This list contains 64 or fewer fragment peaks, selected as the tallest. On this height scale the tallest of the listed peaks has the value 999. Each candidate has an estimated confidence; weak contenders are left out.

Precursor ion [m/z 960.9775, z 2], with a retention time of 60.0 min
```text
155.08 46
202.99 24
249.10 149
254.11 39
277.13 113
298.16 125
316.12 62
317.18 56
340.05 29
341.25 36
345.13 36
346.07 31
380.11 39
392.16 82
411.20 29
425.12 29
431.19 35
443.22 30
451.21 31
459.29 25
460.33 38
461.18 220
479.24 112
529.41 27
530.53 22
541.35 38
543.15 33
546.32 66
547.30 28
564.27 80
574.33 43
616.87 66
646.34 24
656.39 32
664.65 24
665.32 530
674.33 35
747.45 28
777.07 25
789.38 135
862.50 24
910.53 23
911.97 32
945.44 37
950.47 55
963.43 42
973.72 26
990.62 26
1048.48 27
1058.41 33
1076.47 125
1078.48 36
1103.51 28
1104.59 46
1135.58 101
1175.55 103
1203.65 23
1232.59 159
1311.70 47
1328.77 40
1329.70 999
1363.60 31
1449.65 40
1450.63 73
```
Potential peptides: {"YLDSIPPGQYMDSSLVK[Label:13C(6)15N(2)]": 0.99}
Formula: C80[13C]6H133N17[15N]2O28S
Precursor error: -1.3 ppm
Explained intensity: 65%
Bond coverage: 12 of 16
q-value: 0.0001
Taxon: Homo sapiens
Precursor neutral mass: 1919.940 Da
Fragment matches:
| m/z | ion |
|---|---|
| 155.08 | y1+ |
| 254.11 | y2+ |
| 541.35 | y5+ |
| 656.39 | y6+ |
| 950.47 | y8+ |
| 1078.48 | y9+ |
| 1135.58 | y10+ |
| 1232.59 | y11+ |
| 616.87 | y11++ |
| 1329.70 | y12+ |
| 665.32 | y12++ |
| 277.13 | b2+ |
| 392.16 | b3+ |
| 479.24 | b4+ |
| 1311.70 | y12-H2O+ |
| 461.18 | b4-H2O+ |
| 574.33 | b5-H2O+ |
| 1363.60 | b12-NH3+ |
| 1449.65 | b13-H2O+ |
| 1450.63 | b13-NH3+ |
| 249.10 | a2+ |
| 451.21 | a4+ |
| 564.27 | a5+ |

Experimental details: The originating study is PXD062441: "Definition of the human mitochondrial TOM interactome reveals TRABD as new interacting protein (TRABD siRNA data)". The sample material stems from Homo sapiens. The digestion used trypsin. For these measurements the instrument was Orbitrap Ascend and fragmentation was done by HCD. Fragment masses are of low resolution, good to about 0.5 m/z.